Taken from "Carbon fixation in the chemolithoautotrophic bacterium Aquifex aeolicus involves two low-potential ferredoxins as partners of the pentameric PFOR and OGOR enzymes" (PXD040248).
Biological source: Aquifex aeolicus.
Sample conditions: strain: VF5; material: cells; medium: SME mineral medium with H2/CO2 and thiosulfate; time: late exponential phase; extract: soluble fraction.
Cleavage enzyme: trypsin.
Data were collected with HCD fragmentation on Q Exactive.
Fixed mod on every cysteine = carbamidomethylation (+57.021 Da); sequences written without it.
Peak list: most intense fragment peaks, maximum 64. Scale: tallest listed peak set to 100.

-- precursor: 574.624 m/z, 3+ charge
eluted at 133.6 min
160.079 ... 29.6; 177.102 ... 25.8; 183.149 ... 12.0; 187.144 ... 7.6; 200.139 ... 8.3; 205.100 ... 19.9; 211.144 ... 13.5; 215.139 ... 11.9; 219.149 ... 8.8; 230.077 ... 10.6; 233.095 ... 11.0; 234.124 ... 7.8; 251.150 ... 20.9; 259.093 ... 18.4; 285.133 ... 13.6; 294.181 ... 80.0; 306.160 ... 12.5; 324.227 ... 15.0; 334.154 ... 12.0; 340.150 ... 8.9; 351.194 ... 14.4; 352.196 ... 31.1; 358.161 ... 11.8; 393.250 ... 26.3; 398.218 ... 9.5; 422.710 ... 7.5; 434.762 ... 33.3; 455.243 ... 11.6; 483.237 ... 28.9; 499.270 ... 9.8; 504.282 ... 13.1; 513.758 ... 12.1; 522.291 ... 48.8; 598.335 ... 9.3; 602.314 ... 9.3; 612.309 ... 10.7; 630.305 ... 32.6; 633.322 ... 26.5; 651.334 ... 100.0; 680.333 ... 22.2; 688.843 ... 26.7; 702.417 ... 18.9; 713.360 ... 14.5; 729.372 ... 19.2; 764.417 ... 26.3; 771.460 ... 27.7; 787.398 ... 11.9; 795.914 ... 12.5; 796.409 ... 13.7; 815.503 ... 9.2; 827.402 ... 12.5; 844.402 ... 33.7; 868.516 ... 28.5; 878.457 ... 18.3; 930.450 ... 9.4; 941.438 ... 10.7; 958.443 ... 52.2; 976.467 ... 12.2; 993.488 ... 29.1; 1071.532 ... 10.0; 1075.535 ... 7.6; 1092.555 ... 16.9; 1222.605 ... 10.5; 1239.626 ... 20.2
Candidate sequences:
#1 MTLHFVDNLEEVFK: 0.99
Monoisotopic mass: 1720.8494 Da
Bonds covered: 12 of 13
Protein match: Lon protease (lon, O66605)
Protein positions: 769-782
Taxon: Aquifex aeolicus
Observed mass: 1720.850 Da
Order taken from the database: F13-K14
Annotation: 294.18 -> y2; 393.25 -> y3; 522.29 -> y4; 651.33 -> y5; 764.42 -> y6; 878.46 -> y7; 993.49 -> y8; 1092.56 -> y9; 1239.63 -> y10; 688.84 -> y11^2; 795.91 -> y13^2; 233.10 -> b2; 483.24 -> b4; 630.31 -> b5; 729.37 -> b6; 844.40 -> b7; 958.44 -> b8; 1071.53 -> b9; 504.28 -> y4-18; 633.32 -> y5-18; 976.47 -> y8-17; 1075.54 -> y9-17; 1222.61 -> y10-17; 680.33 -> y11-17^2; 787.40 -> y13-17^2; 205.10 -> a2; 455.24 -> a4; 602.31 -> a5; 930.45 -> a8; 187.14 -> int. TL-28; 215.14 -> int. TL; 230.08 -> int. DN; 251.15 -> int. LH; 259.09 -> int. EE; 285.13 -> int. HF; 340.15 -> int. EEV-18; 352.20 -> int. TLH; 358.16 -> int. EEV; 398.22 -> int. LHF; 796.41 -> y13^2+i